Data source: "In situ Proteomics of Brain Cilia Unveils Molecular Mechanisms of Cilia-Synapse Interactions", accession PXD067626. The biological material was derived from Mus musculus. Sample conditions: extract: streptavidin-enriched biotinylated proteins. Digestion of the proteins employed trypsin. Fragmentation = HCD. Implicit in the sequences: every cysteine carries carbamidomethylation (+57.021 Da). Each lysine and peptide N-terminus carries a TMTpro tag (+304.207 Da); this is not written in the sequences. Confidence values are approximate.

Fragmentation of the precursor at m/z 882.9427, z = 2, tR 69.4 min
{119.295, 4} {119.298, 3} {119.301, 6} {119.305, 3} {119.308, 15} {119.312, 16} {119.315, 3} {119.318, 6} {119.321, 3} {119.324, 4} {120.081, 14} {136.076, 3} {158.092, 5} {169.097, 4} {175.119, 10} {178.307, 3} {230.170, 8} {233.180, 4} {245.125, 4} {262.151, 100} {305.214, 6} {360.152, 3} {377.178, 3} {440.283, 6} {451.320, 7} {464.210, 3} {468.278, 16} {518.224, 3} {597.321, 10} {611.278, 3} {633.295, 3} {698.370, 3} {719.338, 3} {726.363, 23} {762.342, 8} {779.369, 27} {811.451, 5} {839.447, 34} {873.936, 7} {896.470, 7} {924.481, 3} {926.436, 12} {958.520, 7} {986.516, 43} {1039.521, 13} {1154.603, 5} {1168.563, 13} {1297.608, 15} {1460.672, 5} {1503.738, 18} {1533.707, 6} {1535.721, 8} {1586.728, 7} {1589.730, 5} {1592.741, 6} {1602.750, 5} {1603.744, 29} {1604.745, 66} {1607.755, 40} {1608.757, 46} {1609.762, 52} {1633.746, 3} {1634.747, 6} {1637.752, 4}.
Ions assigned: y1 +R (175.119), y2 +S (262.151), y3 +D (377.178), y4 +S (464.210), y5 +F (611.278), y7 +PA (779.369), y8 +F (926.436), y9 +L (1039.521), y10 +E (1168.563), y11 +E (1297.608), b1 +Y (468.278), b2 +E (597.321), b3 +E (726.363), b4 +L (839.447), b5 +F (986.516), b7 +PA (1154.603), b10 +FSD (1503.738), y1-NH3 (158.092), y2-NH3 (245.125), y3-NH3 (360.152), y7-NH3 (762.342), a1 (440.283), a3 (698.370), a4 (811.451), a5 (958.520), p-H2O 2+ (873.936), int. PA (169.097), int. PAFSD (518.224), immonium F (120.081), immonium Y (136.076), tag ion (305.214)
Call: YEELFPAFSDSR
Chance of being right: 0.99
Competing matches: -
Molecular formula: C75[13C]7H118N16[15N]2O25; Calculated mass: 1763.8691 Da; Mass error: +1.0 ppm; Intensity explained: 52%; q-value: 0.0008; Protein match: Alpha-soluble NSF attachment protein (Napa, Q9DB05); Species: Mus musculus; Precursor neutral mass: 1763.871 Da; Residues the ladder does not order: P6-A7